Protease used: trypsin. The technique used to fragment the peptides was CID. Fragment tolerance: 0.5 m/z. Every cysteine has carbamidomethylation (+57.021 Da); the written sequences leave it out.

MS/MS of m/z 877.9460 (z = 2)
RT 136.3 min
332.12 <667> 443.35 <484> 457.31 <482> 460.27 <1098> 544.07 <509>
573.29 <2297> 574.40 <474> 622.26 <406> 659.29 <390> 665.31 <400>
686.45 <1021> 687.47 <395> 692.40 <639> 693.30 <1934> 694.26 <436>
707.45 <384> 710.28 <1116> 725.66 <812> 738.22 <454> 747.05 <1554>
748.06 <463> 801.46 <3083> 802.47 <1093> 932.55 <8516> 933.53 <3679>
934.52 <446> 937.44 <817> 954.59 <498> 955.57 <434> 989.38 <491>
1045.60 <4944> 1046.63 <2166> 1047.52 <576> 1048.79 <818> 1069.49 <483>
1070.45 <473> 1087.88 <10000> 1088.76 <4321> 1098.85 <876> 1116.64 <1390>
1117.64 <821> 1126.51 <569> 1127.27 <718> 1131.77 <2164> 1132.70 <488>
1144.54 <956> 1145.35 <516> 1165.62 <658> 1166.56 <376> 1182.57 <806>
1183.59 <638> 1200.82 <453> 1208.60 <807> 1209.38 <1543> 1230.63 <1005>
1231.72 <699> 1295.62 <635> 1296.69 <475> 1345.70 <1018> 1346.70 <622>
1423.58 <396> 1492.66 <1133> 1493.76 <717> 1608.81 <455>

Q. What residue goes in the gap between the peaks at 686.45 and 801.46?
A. The distance between the peaks is 115.01, which fits the residue mass of aspartate (D), 115.03.

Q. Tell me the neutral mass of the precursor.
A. Multiplying (m/z − 1.00728) by 2 gives a neutral mass of 1753.877 Da.

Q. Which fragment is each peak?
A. 332.12 -> y3, 460.27 -> y4, 573.29 -> y5, 686.45 -> y6, 801.46 -> y7, 932.55 -> y8, 1045.60 -> y9, 1116.64 -> y10, 1230.63 -> y11, 1345.70 -> y12, 1492.66 -> y13, 747.05 -> y13^2, 710.28 -> b6, 954.59 -> b8, 1069.49 -> b9, 1182.57 -> b10, 1295.62 -> b11, 1423.58 -> b12, 1608.81 -> b14, 443.35 -> y4-17, 622.26 -> b5-17, 692.40 -> b6-18, 693.30 -> b6-17, 937.44 -> b8-17, 1165.62 -> b10-17, 574.40 -> y5 isotope, 687.47 -> y6 isotope, 694.26 -> b6-17 isotope, 802.47 -> y7 isotope, 933.53 -> y8 isotope, 1046.63 -> y9 isotope, 1117.64 -> y10 isotope, 1166.56 -> b10-17 isotope, 1183.59 -> b10 isotope, 1231.72 -> y11 isotope, 1296.69 -> b11 isotope, 1346.70 -> y12 isotope, 1493.76 -> y13 isotope

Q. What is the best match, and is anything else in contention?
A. YVFDNAIMDILQNAK - 0.99

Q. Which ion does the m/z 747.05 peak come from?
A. m/z 747.05 is due to y13^2, that is, the last 13 residues (FDNAIMDILQNAK), charge 2+.

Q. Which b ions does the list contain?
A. b6, b8, b9, b10, b11, b12 and b14.

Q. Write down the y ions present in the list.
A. y3, y4, y5, y6, y7, y8, y9, y10, y11, y12 and y13.

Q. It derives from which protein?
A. UTP--glucose-1-phosphate uridylyltransferase (B9G79_00795, A0A1Z3N402, Bdellovibrio bacteriovorus), residues 210 to 224.